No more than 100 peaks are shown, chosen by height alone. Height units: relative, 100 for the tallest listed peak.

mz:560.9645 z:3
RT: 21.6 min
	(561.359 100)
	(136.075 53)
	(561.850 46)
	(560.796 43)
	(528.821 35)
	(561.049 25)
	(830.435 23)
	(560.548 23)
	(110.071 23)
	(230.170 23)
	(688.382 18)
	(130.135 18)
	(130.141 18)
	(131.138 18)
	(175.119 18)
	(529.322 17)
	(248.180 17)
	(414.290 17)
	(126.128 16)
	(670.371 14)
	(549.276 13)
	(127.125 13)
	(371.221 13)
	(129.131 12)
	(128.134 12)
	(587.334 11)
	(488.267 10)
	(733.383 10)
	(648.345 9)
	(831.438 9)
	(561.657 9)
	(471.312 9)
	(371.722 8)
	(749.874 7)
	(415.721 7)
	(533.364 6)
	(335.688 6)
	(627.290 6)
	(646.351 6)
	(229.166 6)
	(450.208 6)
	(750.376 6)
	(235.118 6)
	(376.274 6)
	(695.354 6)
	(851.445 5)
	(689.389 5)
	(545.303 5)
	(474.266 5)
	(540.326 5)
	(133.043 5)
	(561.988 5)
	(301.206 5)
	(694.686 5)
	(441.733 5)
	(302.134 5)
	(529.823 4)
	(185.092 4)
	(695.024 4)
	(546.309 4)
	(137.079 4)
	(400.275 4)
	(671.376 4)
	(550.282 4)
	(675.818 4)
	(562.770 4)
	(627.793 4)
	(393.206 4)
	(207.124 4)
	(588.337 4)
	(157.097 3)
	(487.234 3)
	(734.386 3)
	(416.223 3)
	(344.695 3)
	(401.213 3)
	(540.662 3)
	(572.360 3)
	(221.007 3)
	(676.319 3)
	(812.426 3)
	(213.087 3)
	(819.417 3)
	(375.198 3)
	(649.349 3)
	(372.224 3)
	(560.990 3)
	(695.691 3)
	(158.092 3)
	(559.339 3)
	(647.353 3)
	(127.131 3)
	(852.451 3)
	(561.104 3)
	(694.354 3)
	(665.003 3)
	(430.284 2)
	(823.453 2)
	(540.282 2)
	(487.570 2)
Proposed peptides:
1. [TMT6plex]-NSGVTYPSTAVAER, probability 99%
Formula: C69[13C]4H118N19[15N]O25
Monoisotopic mass: 1679.8682 Da
Cleavages seen: 10 of 13
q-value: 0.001
Measured neutral mass: 1679.872 Da
Termini: one end was not made by the enzyme
Order taken from the database: N1-G3, A12-E13
Fragment matches: 126.128 [reporter], 127.125 [reporter], 127.131 [reporter], 128.134 [reporter], 129.131 [reporter], 130.135 [reporter], 130.141 [reporter], 131.138 [reporter], 136.075 [imm Y], 137.079 [imm Y M+1], 158.092 [y(1)-NH3], 175.119 [y(1)], 230.170 [intact tag], 375.198 [y(3)], 415.721 [y(8)++], 416.223 [y(8)++ M+1], 474.266 [y(4)], 488.267 [b(3)], 545.303 [y(5)], 559.339 [a(4)], 587.334 [b(4)], 588.337 [b(4) M+1], 646.351 [y(6)], 647.353 [y(6) M+1], 670.371 [b(5)-H2O], 671.376 [b(5)-H2O M+1], 688.382 [b(5)], 689.389 [b(5) M+1], 733.383 [y(7)], 734.386 [y(7) M+1], 812.426 [y(8)-H2O], 823.453 [a(6)], 830.435 [y(8)], 831.438 [y(8) M+1], 851.445 [b(6)], 852.451 [b(6) M+1]

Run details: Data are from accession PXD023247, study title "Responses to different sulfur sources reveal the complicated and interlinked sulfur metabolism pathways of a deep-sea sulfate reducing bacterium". Sample from Oceanidesulfovibrio marinus. Conditions of this sample: run type: fraction series; strain: CS1; material: cells. The digesting enzyme was trypsin. MS instrument: Q Exactive Plus | fragmentation: HCD.